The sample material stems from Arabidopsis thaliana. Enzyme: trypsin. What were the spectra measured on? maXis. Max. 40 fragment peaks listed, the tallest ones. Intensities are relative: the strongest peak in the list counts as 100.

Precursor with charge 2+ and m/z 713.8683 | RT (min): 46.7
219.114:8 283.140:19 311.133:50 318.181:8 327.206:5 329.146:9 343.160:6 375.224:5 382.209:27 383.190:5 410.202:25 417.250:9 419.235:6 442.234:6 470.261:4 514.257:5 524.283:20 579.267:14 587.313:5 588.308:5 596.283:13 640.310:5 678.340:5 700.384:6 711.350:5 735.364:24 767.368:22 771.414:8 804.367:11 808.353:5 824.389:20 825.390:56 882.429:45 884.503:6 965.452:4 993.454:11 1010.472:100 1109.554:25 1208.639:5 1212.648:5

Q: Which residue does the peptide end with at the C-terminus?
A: Arginine [R].

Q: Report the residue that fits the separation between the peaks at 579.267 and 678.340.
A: Between the peaks lies a gap of 99.073, matching valine (V), for which the residue mass is 99.068.

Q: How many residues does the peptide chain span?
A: It contains 12 residues.

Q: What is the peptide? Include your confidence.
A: FAVVQFGVC[Carbamidomethyl]PFR
Assignment confidence: 99%

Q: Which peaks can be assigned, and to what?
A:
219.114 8 b2
283.140 19 none
311.133 50 none
318.181 8 b3
327.206 5 none
329.146 9 none
343.160 6 none
375.224 5 none
382.209 27 none
383.190 5 none
410.202 25 none
417.250 9 b4
419.235 6 y3
442.234 6 none
470.261 4 none
514.257 5 none
524.283 20 none
579.267 14 y4
587.313 5 none
588.308 5 none
596.283 13 none
640.310 5 none
678.340 5 y5
700.384 6 none
711.350 5 none
735.364 24 y6
767.368 22 none
771.414 8 none
804.367 11 none
808.353 5 none
824.389 20 none
825.390 56 none
882.429 45 y7
884.503 6 none
965.452 4 none
993.454 11 y8-NH3
1010.472 100 y8
1109.554 25 y9
1208.639 5 y10
1212.648 5 none